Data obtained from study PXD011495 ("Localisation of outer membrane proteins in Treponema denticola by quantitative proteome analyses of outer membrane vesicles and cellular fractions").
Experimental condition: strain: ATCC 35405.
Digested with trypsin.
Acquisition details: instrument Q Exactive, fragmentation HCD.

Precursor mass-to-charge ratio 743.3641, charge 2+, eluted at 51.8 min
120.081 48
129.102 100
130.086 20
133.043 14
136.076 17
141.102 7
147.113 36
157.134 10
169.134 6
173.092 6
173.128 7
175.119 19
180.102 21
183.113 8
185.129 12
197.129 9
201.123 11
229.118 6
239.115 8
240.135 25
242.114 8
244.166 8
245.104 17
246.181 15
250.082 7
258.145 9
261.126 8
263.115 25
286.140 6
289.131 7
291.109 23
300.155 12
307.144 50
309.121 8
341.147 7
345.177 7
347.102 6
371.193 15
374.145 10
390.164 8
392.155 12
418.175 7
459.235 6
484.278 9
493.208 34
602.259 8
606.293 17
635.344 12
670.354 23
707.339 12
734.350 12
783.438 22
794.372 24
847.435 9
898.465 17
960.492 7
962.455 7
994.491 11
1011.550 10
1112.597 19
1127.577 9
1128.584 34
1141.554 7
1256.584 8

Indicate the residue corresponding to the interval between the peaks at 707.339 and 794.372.
The gap is 87.033, which matches serine (S), residue mass 87.032.

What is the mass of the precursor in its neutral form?
With 1.00728 as the proton mass, (m/z − 1.00728) × 2 = 1484.714 Da.

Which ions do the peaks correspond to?
120.081: imm. F, 129.102: y1-H2O, 130.086: y1-NH3, 133.043: imm. C(cam), 147.113: y1, 289.131: y2-H2O, 300.155: int. LGE, 307.144: y2, 345.177: b3, 347.102: int. GEC(+57.02), 418.175: y3-H2O, 493.208: y4, 606.293: y5, 707.339: y6, 794.372: y7, 994.491: y9, 1141.554: y10, 1256.584: y11

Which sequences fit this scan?
KTDFSISTLGEC(+57.02)K, probability 99%

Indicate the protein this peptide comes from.
ATP-dependent 6-phosphofructokinase (pfk, Q73RM4), residues 3 to 15.

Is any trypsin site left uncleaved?
Yes; the enzyme missed 1, after K1.